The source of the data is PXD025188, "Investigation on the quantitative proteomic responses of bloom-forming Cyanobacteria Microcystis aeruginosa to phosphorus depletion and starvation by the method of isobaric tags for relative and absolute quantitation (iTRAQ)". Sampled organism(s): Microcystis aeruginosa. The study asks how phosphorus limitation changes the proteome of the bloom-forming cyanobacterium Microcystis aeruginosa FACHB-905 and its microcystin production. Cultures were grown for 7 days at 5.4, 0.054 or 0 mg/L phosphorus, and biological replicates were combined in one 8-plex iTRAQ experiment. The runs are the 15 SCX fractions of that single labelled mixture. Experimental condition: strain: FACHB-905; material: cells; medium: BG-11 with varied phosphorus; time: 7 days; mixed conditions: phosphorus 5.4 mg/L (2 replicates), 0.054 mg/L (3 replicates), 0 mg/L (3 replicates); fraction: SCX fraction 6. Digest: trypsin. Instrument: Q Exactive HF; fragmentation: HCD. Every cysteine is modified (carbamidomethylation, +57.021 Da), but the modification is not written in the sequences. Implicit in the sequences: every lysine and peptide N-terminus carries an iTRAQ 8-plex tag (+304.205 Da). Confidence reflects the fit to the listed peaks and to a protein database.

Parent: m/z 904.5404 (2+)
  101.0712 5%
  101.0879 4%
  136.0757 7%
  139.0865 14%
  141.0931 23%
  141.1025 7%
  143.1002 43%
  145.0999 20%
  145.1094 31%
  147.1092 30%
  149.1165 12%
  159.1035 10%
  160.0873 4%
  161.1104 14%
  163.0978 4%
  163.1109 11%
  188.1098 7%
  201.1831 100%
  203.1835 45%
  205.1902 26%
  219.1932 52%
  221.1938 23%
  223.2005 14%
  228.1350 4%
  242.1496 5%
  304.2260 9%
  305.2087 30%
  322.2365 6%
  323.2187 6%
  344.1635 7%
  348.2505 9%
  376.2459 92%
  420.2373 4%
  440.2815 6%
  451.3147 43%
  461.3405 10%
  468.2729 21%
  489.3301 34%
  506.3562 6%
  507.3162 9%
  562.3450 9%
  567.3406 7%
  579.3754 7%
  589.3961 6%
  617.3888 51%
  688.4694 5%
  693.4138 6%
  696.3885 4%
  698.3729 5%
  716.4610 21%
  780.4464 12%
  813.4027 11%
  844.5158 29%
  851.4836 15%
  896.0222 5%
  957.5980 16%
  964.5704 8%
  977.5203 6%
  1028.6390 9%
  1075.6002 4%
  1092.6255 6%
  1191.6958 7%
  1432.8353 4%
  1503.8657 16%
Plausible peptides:
1) ALQVVQ[Deamidated]IN[Deamidated]GQK (prob. 0.90)
Mods: deamidation on Q6 and deamidation on N8
Molecular formula: C66[13C]14H138N20[15N]2O24
Calculated mass: 1807.0665 Da
Mass error: -0.1 ppm
Bond coverage: 6 of 10
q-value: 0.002
Neutral mass: 1807.066 Da
Order taken from the database: V5-G9
Ions assigned: 451.3147 [y1], 579.3754 [y2], 1092.6255 [y7], 1191.6958 [y8], 1432.8353 [y10], 376.2459 [b1], 489.3301 [b2], 617.3888 [b3], 716.4610 [b4], 562.3450 [y2-NH3], 1075.6002 [y7-NH3], 348.2505 [a1], 461.3405 [a2], 589.3961 [a3], 688.4694 [a4], 896.0222 [p-NH3^2+], 101.0712 [imm. Q]